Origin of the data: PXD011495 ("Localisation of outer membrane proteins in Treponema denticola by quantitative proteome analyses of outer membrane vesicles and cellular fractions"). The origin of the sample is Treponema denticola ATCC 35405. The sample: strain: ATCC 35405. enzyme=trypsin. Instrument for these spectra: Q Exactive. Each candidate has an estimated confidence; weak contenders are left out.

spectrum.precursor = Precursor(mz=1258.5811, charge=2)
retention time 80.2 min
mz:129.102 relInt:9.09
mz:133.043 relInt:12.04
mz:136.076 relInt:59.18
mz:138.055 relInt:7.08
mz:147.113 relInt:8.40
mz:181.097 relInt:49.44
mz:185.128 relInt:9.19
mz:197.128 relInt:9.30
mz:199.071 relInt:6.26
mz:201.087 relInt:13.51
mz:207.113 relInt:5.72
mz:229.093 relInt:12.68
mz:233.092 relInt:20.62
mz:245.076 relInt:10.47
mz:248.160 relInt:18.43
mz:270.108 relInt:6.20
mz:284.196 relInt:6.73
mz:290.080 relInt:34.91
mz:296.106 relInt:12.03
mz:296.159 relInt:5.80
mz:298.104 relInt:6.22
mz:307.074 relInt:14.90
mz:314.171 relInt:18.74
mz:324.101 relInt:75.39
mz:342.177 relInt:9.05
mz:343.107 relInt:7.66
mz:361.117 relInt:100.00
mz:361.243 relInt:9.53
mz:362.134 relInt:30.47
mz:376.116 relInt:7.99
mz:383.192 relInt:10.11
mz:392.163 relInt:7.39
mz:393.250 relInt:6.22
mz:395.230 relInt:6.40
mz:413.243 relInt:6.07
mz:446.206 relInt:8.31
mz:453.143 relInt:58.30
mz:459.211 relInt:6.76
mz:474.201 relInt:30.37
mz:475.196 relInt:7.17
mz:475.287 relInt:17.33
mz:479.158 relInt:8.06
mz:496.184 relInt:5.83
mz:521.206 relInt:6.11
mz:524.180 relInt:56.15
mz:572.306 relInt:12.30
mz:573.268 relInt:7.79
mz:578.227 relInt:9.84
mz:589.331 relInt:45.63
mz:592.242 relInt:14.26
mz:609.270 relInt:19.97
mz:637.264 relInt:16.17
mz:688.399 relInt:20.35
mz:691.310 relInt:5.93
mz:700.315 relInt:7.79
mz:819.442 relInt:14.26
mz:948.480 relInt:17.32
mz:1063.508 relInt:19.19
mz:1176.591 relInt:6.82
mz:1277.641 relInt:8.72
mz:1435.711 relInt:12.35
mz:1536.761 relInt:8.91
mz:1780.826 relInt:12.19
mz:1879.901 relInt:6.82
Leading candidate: YC(cam)EALVDETGTTIDEMVNNLTK, 99%
Error: +0.7 ppm | Matched intensity: 76% | Bond coverage: 18 of 21 | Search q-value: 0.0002 | Protein: (R)-2-hydroxyglutaryl-CoA dehydratase, beta subunit, putative (TDE_0389, Q73QQ4) | Position in protein: 302-323 | Residues the ladder does not order: Y1-C2, D7-E8, G10-T11
Annotated peaks:
ion	m/z
y1-H2O	129.102
Imm-C(cam)	133.043
Imm-Y	136.076
y1	147.113
internal-AL	185.128
internal-EA	201.087
internal-NN	229.093
internal-DE	245.076
y2	248.160
internal-ALV	284.196
internal-C(cam)E	290.080
a2	296.106
internal-EAL-H2O	296.159
internal-EAL	314.171
b2	324.101
internal-NNL	342.177
internal-C(cam)EA-H2O	343.107
internal-C(cam)EA	361.117
y3	361.243
internal-DEM	376.116
b3	453.143
internal-TIDE	459.211
internal-C(cam)EAL	474.201
y4	475.287
a4	496.184
b4	524.180
y5-NH3	572.306
y5	589.331
a5	609.270
b5	637.264
y6	688.399
y7	819.442
y8	948.480
y9	1063.508
y10	1176.591
y11	1277.641
y13	1435.711
y14	1536.761
y16	1780.826
y17	1879.901